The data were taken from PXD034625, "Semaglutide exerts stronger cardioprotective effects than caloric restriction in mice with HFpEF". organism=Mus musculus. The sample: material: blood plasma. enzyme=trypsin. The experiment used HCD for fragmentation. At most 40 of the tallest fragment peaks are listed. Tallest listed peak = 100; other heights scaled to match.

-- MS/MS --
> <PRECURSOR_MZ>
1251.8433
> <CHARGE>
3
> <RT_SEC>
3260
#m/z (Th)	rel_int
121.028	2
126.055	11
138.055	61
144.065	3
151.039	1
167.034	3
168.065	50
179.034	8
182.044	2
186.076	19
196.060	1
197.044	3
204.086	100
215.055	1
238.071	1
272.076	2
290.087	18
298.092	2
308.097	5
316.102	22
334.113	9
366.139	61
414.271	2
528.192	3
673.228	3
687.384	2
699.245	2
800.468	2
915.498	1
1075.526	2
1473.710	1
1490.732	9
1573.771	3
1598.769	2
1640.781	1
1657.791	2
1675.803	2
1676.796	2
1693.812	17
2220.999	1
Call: NSTLC(cam)DLC(cam)IGPLK with an N-glycan of about 2263 Da, composition not settled [highly likely]
Ion assignments:
138.055,HexNAc fragment
144.065,HexNAc fragment
168.065,HexNAc-2H2O
186.076,HexNAc-H2O
204.086,HexNAc
366.139,HexHexNAc
414.271,y4
528.192,Hex2HexNAc
687.384,y6
800.468,y7
915.498,y8
1075.526,y9
1490.732,Y0
1693.812,Y1
2220.999,Y4